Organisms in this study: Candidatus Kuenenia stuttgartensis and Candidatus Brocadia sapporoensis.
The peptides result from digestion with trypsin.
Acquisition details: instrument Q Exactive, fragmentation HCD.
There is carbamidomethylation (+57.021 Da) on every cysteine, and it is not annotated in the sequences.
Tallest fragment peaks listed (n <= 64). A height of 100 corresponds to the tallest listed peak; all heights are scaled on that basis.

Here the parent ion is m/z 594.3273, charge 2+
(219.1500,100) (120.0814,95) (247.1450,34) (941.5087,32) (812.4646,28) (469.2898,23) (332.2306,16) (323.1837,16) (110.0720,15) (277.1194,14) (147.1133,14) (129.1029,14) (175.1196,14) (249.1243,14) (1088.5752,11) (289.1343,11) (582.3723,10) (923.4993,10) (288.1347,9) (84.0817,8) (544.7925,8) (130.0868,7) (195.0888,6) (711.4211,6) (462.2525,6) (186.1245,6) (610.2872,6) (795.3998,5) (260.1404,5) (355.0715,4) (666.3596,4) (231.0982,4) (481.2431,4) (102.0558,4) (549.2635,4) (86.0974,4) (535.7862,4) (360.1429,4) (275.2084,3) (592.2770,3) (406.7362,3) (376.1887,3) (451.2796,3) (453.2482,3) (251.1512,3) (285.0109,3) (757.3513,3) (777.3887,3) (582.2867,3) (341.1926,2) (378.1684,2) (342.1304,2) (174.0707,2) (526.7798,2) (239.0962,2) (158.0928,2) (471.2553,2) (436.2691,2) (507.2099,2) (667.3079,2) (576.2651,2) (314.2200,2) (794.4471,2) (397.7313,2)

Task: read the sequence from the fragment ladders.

In neutral form, the 2+ precursor at m/z 594.3273 has a mass of 1186.640 Da.

The y ladder begins at 19.018 (water plus a proton) and is read from the C-terminus:
y1 147.1133: +128.0955 = K
y2 275.2084: +128.0951 = K
y3 332.2306: +57.0222 = G
y4 469.2898: +137.0592 = H
y5 582.3723: +113.0825 = L/I
y6 711.4211: +129.0488 = E
y7 812.4646: +101.0435 = T
y8 941.5087: +129.0441 = E
y9 1088.5752: +147.0665 = F
Remaining mass between the last y ion and MH+: 99.07 = V

From a start of one proton (1.007), the b ions read from the N-terminal end:
b2 247.1450: +246.1377 = possibly F + V (order not shown)
b3 376.1887: +129.0437 = E

So the match is VFETEIHGKK, and its mass works out to 1186.635 Da. The masses do not tell L from I, so that choice is not read from the ladders.

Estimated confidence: 0.99
Annotation: imm(K-NH3) = 84.0817 | imm(L/I) = 86.0974 | imm(E) = 102.0558 | imm(H) = 110.0720 | imm(F) = 120.0814 | y1-H2O = 129.1029 | y1-NH3 = 130.0868 | y1 = 147.1133 | GK internal = 186.1245 | HG internal = 195.0888 | a2 = 219.1500 | ET internal = 231.0982 | b2 = 247.1450 | FE-CO internal = 249.1243 | IH internal = 251.1512 | y2 = 275.2084 | FE internal = 277.1194 | y3-H2O = 314.2200 | HGK internal = 323.1837 | y3 = 332.2306 | ETE-H2O internal = 342.1304 | ETE internal = 360.1429 | b3 = 376.1887 | FET internal = 378.1684 | y7-H2O^2 = 397.7313 | y7^2 = 406.7362 | IHGK internal = 436.2691 | y4-H2O = 451.2796 | y8-H2O^2 = 462.2525 | y4 = 469.2898 | y8^2 = 471.2553 | TEIH internal = 481.2431 | FETE internal = 507.2099 | y9-H2O^2 = 535.7862 | y9^2 = 544.7925 | y5 = 582.3723 | y6 = 711.4211 | y7-H2O = 794.4471 | y7 = 812.4646 | y8-H2O = 923.4993 | y8 = 941.5087 | y9 = 1088.5752